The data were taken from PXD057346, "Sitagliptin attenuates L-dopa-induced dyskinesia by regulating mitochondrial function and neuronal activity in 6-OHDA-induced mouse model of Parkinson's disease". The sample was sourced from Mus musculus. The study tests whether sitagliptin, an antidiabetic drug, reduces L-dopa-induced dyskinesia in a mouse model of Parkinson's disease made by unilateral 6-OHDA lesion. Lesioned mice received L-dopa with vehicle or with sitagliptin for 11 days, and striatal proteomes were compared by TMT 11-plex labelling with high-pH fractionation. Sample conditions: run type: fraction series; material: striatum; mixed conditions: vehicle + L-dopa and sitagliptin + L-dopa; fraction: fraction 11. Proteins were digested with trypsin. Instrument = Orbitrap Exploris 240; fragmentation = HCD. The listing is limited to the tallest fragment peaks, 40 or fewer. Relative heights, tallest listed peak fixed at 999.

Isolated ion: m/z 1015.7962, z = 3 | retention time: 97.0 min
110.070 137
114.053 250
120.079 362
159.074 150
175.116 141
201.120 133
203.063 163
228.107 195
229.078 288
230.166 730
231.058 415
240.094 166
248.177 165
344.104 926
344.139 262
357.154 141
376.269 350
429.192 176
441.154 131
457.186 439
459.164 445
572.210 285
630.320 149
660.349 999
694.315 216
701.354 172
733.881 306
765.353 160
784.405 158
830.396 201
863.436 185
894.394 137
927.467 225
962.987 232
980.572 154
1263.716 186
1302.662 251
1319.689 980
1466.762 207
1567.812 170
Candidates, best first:
1) (ac)-ADDLDFETGDAGASATFPMQC(cam)SALRK(tmt)	0.90
Modifications: acetylation on the N-terminus, carbamidomethylation on C21 and a TMT 6/10/11-plex tag on K26 | Elemental formula: C126[13C]4H202N33[15N]O46S2 | Theoretical neutral mass: 3044.4058 Da | Matched intensity: 79% | Bond coverage: 12 of 25 | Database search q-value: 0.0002 | Order not shown by the fragments: F6-D10, G12-A13, S14-A15, P18-R25
Fragment annotation: {"b1": 114.053, "imm. F": 120.079, "int(TG)": 159.074, "int(DD-CO)": 203.063, "b2": 229.078, "cleaved tag": 230.166, "int(DD)": 231.058, "b3": 344.104, "int(DDL)": 344.139, "int(PMQ)": 357.154, "y1": 376.269, "a4": 429.192, "b4": 457.186, "int(DDLD)": 459.164, "b5": 572.210, "y9++": 660.349, "y10++": 733.881, "y11++": 784.405, "y13++": 863.436, "y15++": 927.467, "y16++": 962.987, "y9-NH3": 1302.662, "y9": 1319.689, "y10": 1466.762, "y11": 1567.812}